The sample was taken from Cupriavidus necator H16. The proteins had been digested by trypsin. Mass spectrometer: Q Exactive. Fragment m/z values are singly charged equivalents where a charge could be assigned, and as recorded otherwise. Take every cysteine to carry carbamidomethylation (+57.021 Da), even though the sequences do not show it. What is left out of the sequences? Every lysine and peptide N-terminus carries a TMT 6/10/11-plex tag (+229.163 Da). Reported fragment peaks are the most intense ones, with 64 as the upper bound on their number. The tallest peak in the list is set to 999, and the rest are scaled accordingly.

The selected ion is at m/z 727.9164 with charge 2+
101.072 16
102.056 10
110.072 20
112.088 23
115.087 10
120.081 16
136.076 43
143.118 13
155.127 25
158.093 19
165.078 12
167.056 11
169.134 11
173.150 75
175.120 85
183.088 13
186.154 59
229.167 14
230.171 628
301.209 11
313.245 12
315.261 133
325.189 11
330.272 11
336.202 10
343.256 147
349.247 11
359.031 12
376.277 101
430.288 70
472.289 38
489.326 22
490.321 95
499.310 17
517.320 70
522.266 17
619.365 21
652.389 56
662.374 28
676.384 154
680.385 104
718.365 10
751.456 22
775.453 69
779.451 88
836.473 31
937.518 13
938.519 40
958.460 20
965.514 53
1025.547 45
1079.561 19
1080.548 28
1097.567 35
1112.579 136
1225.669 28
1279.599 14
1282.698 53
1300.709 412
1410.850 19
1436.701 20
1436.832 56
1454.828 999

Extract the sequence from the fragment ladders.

Precursor m/z = 727.9164, charge = 2+, neutral mass = 1453.818 Da.

y series, read from the C-terminus, starting from water plus a proton (19.018):
y1 376.277: +357.259 = K(+229.16)
y2 490.321: +114.044 = N
y3 619.365: +129.044 = E
y4 676.384: +57.019 = G
y5 775.453: +99.069 = V
y6 938.519: +163.066 = Y
y7 1025.547: +87.028 = S
y8 1112.579: +87.032 = S
Subtract the last y ion from the whole peptide (MH+): 342.25 = L/I with the terminal +229.16

The b ladder begins at 1.007 (a proton) and is read from the N-terminus:
b1 343.256: +342.249 = L/I with the terminal +229.16
b2 430.288: +87.032 = S
b3 517.320: +87.032 = S
b4 680.385: +163.065 = Y
b5 779.451: +99.066 = V
b6 836.473: +57.022 = G
b7 965.514: +129.041 = E
b8 1079.561: +114.047 = N
Final b -> MH+ less water: 357.25 = K(+229.16)

matched_peptide = ISSYVGENK; calculated_mass = 1453.818 Da. The ladders do not distinguish L from I.

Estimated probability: 0.99
Peaks accounted for: y1 at 376.277, y2 at 490.321, y3 at 619.365, y4 at 676.384, y5 at 775.453, y6 at 938.519, y7 at 1025.547, y8 at 1112.579, b1 at 343.256, b2 at 430.288, b3 at 517.320, b4 at 680.385, b5 at 779.451, b6 at 836.473, b7 at 965.514, b8 at 1079.561, b3-H2O at 499.310, b4-H2O at 662.374, a1 at 315.261, a3 at 489.326, a4 at 652.389, a5 at 751.456, a7 at 937.518, p at 1454.828, E immonium at 102.056, Y immonium at 136.076, whole tag at 230.171